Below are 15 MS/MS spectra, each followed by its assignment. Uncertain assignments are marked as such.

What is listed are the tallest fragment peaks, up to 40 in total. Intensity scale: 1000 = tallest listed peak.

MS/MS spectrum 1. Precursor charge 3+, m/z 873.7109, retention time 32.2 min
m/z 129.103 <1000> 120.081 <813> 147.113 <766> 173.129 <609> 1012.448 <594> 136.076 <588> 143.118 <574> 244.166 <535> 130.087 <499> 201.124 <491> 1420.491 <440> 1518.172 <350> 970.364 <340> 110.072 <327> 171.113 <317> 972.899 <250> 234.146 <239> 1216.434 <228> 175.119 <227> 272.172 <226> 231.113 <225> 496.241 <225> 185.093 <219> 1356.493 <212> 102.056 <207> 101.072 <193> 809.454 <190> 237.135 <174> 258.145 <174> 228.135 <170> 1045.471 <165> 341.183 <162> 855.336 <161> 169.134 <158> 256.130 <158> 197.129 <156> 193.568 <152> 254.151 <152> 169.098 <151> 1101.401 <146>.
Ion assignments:
102.056	E immonium
120.081	F immonium
129.103	y1-H2O
130.087	y1-NH3
143.118	a2
147.113	y1
169.098	int PA
171.113	b2
173.129	int IS-CO
185.093	int SP
201.124	int IS
228.135	int AVG
234.146	y2
256.130	int ASP
258.145	b3
341.183	b4-H2O
496.241	y4
855.336	y7
970.364	y8
972.899	y18++
1101.401	y9
1216.434	y10
1356.493	y12-CH4SO
1420.491	y12
Candidate sequences: {"GISTSAASPAVGTVGM[Oxidation]DMDEDDDFSK": "90%"}
Monoisotopic mass: 2618.1000 Da
Mass error: +4.1 ppm
Bonds covered: 11 of 25

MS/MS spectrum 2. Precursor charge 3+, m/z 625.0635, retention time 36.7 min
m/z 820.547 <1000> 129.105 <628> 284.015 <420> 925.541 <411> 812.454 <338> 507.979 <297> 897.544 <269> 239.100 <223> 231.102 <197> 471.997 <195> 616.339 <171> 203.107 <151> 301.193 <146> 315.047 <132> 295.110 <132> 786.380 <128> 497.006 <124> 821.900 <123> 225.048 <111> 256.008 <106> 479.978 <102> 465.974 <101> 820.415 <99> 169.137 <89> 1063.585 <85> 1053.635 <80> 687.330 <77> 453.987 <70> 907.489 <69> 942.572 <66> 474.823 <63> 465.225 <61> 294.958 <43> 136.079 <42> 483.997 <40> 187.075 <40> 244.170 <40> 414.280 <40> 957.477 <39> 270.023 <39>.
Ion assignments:
244.170	y2
474.823	y9++
925.541	b8
1053.635	b9
Candidate sequences: {"KLRNVSNLKPVPLIGPK": "60%"}

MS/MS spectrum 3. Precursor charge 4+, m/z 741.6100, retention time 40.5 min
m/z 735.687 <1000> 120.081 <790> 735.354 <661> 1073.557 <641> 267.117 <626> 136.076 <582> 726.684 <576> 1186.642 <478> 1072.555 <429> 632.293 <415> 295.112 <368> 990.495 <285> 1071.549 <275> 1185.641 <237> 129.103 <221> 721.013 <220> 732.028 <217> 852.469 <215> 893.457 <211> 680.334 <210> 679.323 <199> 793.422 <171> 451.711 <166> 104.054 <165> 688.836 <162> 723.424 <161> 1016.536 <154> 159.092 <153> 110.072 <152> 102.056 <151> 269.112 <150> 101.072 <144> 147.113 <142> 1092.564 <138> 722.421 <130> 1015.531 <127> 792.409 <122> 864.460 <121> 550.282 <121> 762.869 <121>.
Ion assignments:
101.072	Q immonium
102.056	E immonium
104.054	M immonium
110.072	H immonium
120.081	F immonium
136.076	Y immonium
451.711	b8++
550.282	y4
632.293	b11++
679.323	y5
688.836	b12++
792.409	y6
893.457	y7
Candidate sequences: {"HRGVYSSDVFDIFPGTYQTLEMFPR isolated at M+1": "65%", "HRGVYSSDVFDIFPGTYQ[Deamidated]TLEMFPR": "25%"}

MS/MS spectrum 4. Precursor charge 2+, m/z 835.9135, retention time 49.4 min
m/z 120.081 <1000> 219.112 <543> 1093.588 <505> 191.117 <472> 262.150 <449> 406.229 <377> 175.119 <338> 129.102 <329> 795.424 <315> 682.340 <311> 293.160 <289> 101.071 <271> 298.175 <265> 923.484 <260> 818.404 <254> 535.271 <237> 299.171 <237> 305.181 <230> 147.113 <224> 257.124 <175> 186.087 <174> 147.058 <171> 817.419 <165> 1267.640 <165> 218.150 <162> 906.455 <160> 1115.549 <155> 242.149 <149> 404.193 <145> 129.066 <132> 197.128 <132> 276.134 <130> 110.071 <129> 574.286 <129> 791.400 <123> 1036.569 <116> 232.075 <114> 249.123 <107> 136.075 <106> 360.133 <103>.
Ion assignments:
101.071	Q immonium
120.081	F immonium
129.102	y1-H2O
147.113	y1
218.150	y2
257.124	int AGQ
299.171	int GIQ
305.181	y3
406.229	y4
535.271	y5
682.340	y6
795.424	y7
906.455	y8-NH3
923.484	y8
1036.569	y9
1093.588	y10
Candidate sequences: {"[Carbamyl]-FAGQMGIQLFETSAK": "99%"}
Monoisotopic mass: 1669.8134 Da
Mass error: -0.6 ppm
Bonds covered: 10 of 14

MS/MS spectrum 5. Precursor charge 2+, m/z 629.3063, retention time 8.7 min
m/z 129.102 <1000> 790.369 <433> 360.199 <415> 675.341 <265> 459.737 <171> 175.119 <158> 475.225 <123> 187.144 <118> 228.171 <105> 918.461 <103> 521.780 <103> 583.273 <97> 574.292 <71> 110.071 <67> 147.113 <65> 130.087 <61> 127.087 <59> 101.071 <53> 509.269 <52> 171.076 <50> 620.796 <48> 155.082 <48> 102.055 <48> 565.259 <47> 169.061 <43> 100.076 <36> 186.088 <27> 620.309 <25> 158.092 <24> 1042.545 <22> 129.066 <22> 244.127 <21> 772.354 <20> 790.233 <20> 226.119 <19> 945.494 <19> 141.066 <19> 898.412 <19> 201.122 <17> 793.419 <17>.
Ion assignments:
101.071	Q immonium
102.055	E immonium
158.092	y1-NH3
175.119	y1
186.088	int GQ
201.122	int TV
228.171	int VK
244.127	int KD
360.199	y3
459.737	y8++
475.225	y4
509.269	y9++
565.259	b5-H2O
574.292	y5
583.273	b5
620.796	prec-NH3++
675.341	y6
772.354	y7-H2O
790.369	y7
898.412	b8
918.461	y8
Candidate sequences: {"[Gln->pyro-Glu]-QEVKDTVDGQR": "99%"}
Monoisotopic mass: 1256.5997 Da
Mass error: -1.3 ppm
Bonds covered: 8 of 10

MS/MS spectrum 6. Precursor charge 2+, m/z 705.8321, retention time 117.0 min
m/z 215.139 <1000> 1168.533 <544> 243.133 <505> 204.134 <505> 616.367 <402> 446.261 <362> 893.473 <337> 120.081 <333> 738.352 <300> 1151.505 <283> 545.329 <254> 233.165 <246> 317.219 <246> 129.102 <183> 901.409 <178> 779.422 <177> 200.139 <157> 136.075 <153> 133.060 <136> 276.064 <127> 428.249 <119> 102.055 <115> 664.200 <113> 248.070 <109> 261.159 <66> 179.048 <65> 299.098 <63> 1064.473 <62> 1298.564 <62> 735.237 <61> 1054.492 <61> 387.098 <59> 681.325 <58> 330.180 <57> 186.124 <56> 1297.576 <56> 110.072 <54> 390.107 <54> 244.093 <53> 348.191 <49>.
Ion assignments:
102.055	E immonium
129.102	y1-H2O
136.075	Y immonium
186.124	y2-H2O
204.134	y2
215.139	a2
243.133	b2
248.070	int N[Deamidated]C[Carbamidomethyl]-CO
276.064	int N[Deamidated]C[Carbamidomethyl]
317.219	y3
390.107	int N[Deamidated]C[Carbamidomethyl]N
428.249	y4-H2O
446.261	y4
545.329	y5
616.367	y6
779.422	y7
893.473	y8
1151.505	y10-NH3
1168.533	y10
1297.576	y11
Candidate sequences: {"LEN[Deamidated]C[Carbamidomethyl]NYAVELGK": "40%", "IEN[Deamidated]C[Carbamidomethyl]NYAVELGK": "40%", "LENC[Carbamidomethyl]N[Deamidated]YAVELGK": "20%"}

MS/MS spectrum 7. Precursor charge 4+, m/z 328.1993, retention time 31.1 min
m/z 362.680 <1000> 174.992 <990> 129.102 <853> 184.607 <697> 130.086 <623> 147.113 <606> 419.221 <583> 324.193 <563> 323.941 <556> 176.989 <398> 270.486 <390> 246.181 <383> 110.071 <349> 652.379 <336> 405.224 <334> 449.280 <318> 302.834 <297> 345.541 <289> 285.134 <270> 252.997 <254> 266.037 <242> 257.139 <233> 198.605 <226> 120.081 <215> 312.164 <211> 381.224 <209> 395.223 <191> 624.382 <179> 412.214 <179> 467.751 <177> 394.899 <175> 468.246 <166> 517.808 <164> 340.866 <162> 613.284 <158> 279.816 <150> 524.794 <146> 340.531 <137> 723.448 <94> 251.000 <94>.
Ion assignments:
110.071	H immonium
120.081	F immonium
129.102	y1-H2O
130.086	y1-NH3
147.113	y1
198.605	b3-NH3++
246.181	y2
257.139	int FH-CO
285.134	int FH
323.941	prec-NH3++++
324.193	prec-NH3++++ 13C
345.541	y9+++
362.680	b6-NH3++
395.223	b3-H2O
419.221	b7-NH3++
449.280	y8++
467.751	b8-NH3++
517.808	y9++
Candidate sequences: {"KFHGDRIPIVK": "90%"}
Monoisotopic mass: 1308.7666 Da
Mass error: +1.1 ppm
Bonds covered: 4 of 10

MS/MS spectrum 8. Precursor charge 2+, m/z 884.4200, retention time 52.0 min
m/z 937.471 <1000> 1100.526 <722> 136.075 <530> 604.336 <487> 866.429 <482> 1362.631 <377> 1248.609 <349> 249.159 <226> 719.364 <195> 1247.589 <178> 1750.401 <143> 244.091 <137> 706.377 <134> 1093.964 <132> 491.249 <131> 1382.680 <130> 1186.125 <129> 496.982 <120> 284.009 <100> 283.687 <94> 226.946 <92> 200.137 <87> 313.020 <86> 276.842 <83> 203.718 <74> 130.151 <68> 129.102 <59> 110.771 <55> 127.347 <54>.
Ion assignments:
136.075	Y immonium
244.091	int QD
249.159	a2
491.249	y5
604.336	y6
719.364	y7
866.429	y8
937.471	y9
1100.526	y10
1247.589	y11
1362.631	y12
Candidate sequences: {"LYQDFYAFDLSGATR isolated at M+1": "90%"}
Monoisotopic mass: 1765.8312 Da
Bonds covered: 8 of 14

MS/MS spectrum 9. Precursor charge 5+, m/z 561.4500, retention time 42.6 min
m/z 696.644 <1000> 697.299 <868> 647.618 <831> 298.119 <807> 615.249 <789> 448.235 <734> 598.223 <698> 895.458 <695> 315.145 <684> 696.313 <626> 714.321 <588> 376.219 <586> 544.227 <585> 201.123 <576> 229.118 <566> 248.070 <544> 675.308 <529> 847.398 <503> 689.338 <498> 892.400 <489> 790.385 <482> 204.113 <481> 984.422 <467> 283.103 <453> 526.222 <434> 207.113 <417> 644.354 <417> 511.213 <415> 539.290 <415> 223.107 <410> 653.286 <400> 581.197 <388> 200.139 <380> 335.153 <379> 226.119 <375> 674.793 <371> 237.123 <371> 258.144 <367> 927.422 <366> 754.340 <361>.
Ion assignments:
226.119	y5+++
258.144	y2-NH3
298.119	b2-NH3
315.145	b2
376.219	y3
598.223	b5-NH3
615.249	b5
689.338	y11++
696.313	b6-H2O
697.299	b6-NH3
714.321	b6
790.385	y6
Candidate sequences: {"WQEGNVFSC[Carbamidomethyl]SVMHEALHNHYTQK isolated at M+1": "80%"}

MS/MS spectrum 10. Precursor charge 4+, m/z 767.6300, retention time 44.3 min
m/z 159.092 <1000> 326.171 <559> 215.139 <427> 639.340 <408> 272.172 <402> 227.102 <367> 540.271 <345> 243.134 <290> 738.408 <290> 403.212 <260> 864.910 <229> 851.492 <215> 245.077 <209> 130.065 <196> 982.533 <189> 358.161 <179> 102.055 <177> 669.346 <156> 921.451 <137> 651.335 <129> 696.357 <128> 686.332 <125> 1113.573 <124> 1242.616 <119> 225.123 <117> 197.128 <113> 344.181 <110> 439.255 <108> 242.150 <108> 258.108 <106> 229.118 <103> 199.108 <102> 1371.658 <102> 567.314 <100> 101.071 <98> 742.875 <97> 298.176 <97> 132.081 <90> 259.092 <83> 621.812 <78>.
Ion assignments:
101.071	Q immonium
102.055	a1
159.092	W immonium
199.108	int TP
215.139	a2
225.123	b2-H2O
227.102	int PE
229.118	int EV
242.150	int LQ
243.134	b2
245.077	int DE
258.108	int QE
259.092	int EE
272.172	y2
326.171	b3-H2O
344.181	b3
358.161	int LDE
403.212	y3
439.255	int PEVL
540.271	y4
567.314	int PEVLQ
621.812	y10++
639.340	y5
651.335	b6-H2O
669.346	b6
686.332	y11++
696.357	int PEVLQE
738.408	y6
742.875	y12++
851.492	y7
864.910	y14++
921.451	y15++
982.533	y8
1113.573	y9
1242.616	y10
1371.658	y11
Candidate sequences: {"ELTPEVLQEWLDELEEMMLVVHMPR isolated at M+1": "85%", "ELTPEVLQ[Deamidated]EWLDELEEMMLVVHMPR": "5%"}
Monoisotopic mass: 3065.4912 Da
Bonds covered: 16 of 24

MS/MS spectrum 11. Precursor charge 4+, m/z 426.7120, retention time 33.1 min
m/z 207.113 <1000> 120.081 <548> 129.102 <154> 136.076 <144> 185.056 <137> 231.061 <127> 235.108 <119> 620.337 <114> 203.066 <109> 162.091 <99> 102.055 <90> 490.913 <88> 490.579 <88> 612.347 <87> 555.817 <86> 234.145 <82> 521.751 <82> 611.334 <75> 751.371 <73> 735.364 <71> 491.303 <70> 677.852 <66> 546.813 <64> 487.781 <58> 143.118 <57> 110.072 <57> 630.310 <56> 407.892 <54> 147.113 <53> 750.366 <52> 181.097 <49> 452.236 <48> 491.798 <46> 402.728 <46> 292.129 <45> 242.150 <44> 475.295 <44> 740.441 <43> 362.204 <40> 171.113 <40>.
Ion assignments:
102.055	E immonium
110.072	H immonium
120.081	F immonium
129.102	y1-H2O
147.113	y1
203.066	int DD-CO
207.113	a2
231.061	int DD
234.145	y2
235.108	b2
242.150	int IQ
362.204	y3
452.236	y11+++
490.579	y12+++
490.913	y12+++ 13C
546.813	y9-H2O++
555.817	y9++
611.334	y10-H2O++
612.347	y5
620.337	y10++
677.852	y11++
735.364	y12++
740.441	y6
Candidate sequences: {"SFDDEEIQKHLQSK": "99%"}
Monoisotopic mass: 1702.8162 Da
Mass error: +1.6 ppm
Bonds covered: 9 of 13

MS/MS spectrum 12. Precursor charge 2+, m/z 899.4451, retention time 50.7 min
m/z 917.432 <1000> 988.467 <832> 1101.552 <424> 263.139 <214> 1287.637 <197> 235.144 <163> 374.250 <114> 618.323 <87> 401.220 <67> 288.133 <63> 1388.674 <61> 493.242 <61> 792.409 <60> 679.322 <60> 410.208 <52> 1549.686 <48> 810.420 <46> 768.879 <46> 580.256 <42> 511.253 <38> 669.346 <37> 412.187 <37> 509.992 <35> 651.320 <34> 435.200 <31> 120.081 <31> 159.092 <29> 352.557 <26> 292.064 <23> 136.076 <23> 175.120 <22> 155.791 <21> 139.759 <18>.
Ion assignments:
120.081	F immonium
136.076	Y immonium
159.092	W immonium
175.120	y1
235.144	a2
263.139	b2
288.133	int TW
374.250	y3
401.220	int TWL
410.208	b3
412.187	int YFT
435.200	int FTW
493.242	b4-H2O
511.253	b4
618.323	y5
679.322	b5-H2O
792.409	b6-H2O
810.420	b6
917.432	y8
988.467	y9
1101.552	y10
1287.637	y11
1388.674	y12
Candidate sequences: {"VYFTWLAPSDEDKAR": "99%"}
Monoisotopic mass: 1796.8733 Da
Mass error: +1.3 ppm
Bonds covered: 9 of 14

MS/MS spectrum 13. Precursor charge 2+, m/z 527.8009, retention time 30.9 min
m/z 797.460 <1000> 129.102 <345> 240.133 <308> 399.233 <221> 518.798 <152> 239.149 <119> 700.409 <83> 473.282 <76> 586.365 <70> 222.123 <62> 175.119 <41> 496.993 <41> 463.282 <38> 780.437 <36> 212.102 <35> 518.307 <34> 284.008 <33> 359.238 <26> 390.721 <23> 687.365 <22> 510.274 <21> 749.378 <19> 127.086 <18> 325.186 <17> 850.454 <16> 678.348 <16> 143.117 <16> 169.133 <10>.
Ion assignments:
175.119	y1
212.102	int PN
240.133	b2-H2O
325.186	int PNL
359.238	y3
390.721	y7-NH3++
399.233	y7++
463.282	y8++
473.282	y4
518.798	prec-H2O++
586.365	y5
700.409	y6
780.437	y7-NH3
797.460	y7
Candidate sequences: {"Q[Deamidated]KPNLNAIR": "90%", "QKPNLNAIR isolated at M+1": "5%"}
Monoisotopic mass: 1053.5931 Da
Mass error: -5.5 ppm
Bonds covered: 7 of 8

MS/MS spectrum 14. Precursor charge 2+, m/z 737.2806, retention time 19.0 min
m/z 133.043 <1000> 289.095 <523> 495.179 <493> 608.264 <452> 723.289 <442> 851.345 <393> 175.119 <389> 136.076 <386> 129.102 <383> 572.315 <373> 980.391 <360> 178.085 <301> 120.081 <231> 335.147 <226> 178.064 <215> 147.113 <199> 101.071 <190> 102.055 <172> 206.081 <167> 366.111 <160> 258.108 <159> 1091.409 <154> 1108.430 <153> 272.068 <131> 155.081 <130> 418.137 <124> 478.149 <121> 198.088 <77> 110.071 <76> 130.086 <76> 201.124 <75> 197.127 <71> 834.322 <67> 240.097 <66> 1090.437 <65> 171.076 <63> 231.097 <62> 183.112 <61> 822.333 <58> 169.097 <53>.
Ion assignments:
101.071	Q immonium
102.055	E immonium
133.043	C(cam) immonium
136.076	Y immonium
175.119	y1
178.085	a1
206.081	b1
240.097	int QE-H2O
258.108	int QE
289.095	int C[Carbamidomethyl]Q
335.147	y2
366.111	b2
418.137	int C[Carbamidomethyl]QE
478.149	y3-NH3
495.179	y3
608.264	y4
723.289	y5
834.322	y6-NH3
851.345	y6
980.391	y7
1090.437	y8-H2O
Candidate sequences: {"[Acetyl]-YC[Carbamidomethyl]QEQDLC[Carbamidomethyl]C[Carbamidomethyl]R": "99%"}
Monoisotopic mass: 1472.5483 Da
Mass error: -1.1 ppm
Bonds covered: 9 of 9

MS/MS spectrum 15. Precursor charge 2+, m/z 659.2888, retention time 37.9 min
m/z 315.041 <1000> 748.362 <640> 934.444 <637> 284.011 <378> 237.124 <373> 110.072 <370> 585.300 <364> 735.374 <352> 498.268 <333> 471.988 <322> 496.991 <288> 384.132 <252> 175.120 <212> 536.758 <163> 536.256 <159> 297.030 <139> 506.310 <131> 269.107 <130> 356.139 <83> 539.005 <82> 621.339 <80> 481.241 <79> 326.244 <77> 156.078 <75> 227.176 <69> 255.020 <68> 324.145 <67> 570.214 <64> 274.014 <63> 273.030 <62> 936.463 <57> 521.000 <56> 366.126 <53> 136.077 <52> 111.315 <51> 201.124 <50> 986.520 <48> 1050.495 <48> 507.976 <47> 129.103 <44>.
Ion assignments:
110.072	H immonium
136.077	Y immonium
175.120	y1
269.107	int MH
324.145	int HW
356.139	a3
366.126	b3-H2O
384.132	b3
481.241	y4-NH3
498.268	y4
536.256	y8++
536.758	y8++ 13C
570.214	b4
585.300	y5
748.362	y6
934.444	y7
Candidate sequences: {"N[Deamidated]MHWYSPPER": "99%"}
Monoisotopic mass: 1316.5608 Da
Mass error: +1.7 ppm
Bonds covered: 6 of 9

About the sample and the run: The specimen is from Homo sapiens. Proteins were subjected to digestion with trypsin. Note that fragmentation was by HCD.